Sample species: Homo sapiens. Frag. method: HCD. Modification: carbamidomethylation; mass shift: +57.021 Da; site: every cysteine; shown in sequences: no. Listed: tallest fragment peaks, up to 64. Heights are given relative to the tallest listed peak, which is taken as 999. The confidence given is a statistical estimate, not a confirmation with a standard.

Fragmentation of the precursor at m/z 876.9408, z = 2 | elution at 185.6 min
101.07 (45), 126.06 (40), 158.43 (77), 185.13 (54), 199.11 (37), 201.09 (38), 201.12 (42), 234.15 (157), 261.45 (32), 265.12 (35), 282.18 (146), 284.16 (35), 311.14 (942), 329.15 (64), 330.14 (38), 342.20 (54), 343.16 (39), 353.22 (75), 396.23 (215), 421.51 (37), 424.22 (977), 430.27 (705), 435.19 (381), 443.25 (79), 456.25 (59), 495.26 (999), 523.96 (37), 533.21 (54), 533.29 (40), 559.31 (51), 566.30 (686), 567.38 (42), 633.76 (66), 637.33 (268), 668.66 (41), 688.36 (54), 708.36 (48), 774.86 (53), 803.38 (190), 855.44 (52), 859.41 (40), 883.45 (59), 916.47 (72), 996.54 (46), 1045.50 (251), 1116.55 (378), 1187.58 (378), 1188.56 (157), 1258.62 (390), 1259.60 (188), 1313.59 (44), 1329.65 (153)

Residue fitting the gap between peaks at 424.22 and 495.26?
Subtraction gives 71.04, which matches the residue mass of alanine (A) (71.04).

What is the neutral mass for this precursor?
Computed: 1751.867 Da. Method: (m/z − 1.00728) × 2.

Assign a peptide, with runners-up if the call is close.
[Gln->pyro-Glu]-QAQLAAAAEIDEEPVSK (near certain)

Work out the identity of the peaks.
101.07,immonium Q
185.13,internal LA
201.09,internal AE
234.15,y2
284.16,internal PVS
311.14,b3
343.16,internal AAAE
396.23,a4
424.22,b4
430.27,y4
495.26,b5
559.31,y5
566.30,b6
637.33,b7
688.36,y6
708.36,b8
803.38,y7
916.47,y8
1045.50,y9
1116.55,y10
1187.58,y11
1258.62,y12
1329.65,y13

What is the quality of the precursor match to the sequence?
Computed m/z 876.9362, giving +5.3 ppm error.

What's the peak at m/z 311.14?
Identity of m/z 311.14: b3 - the first 3 residues (QAQ), charge 1+.

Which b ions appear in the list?
b3, b4, b5, b6, b7 and b8.